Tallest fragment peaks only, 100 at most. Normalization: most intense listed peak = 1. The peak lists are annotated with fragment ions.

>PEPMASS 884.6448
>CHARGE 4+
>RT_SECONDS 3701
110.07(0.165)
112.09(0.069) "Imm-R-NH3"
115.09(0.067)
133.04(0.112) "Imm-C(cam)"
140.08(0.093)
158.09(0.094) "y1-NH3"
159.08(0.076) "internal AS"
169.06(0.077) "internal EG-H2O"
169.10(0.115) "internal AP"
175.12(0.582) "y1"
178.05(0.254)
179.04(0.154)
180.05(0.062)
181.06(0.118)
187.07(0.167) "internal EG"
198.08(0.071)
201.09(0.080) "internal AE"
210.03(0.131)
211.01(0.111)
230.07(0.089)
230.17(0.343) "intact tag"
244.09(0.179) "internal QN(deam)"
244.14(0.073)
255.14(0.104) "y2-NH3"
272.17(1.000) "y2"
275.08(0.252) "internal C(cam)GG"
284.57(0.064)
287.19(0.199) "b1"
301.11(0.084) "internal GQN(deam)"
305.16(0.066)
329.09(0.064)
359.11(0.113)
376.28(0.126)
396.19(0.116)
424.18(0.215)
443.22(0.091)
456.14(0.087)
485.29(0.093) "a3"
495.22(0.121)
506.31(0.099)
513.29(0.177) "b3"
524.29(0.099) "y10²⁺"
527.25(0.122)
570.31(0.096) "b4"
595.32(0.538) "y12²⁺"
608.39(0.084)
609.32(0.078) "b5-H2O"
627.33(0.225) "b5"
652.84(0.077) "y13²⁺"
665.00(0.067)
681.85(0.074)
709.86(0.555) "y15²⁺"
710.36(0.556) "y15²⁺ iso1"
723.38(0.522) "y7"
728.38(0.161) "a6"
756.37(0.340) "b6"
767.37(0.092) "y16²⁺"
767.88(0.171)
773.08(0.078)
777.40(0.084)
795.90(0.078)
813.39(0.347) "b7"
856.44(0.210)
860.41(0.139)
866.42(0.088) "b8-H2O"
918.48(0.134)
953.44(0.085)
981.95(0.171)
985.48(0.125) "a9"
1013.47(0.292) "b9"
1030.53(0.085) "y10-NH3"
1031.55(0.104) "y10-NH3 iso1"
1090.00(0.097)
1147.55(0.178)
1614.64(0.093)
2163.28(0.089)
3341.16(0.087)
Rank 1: (tmt)-GPEGGEGAEC(cam)GGASEGGEGQN(deam)GGDAAPARPPAGEPR
How sure: uncertain, 40%

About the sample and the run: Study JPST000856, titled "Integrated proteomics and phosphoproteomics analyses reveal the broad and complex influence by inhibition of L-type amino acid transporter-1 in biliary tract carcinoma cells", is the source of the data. The material is from Homo sapiens. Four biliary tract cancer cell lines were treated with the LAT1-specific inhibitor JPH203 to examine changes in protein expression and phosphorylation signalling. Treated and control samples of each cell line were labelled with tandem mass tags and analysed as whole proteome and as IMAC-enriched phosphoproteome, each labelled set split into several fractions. Recorded for this sample: strain: KKU-055; material: biliary tract cancer cells; extract: whole proteome. Proteins were digested with trypsin. Instrument for these spectra: Q Exactive.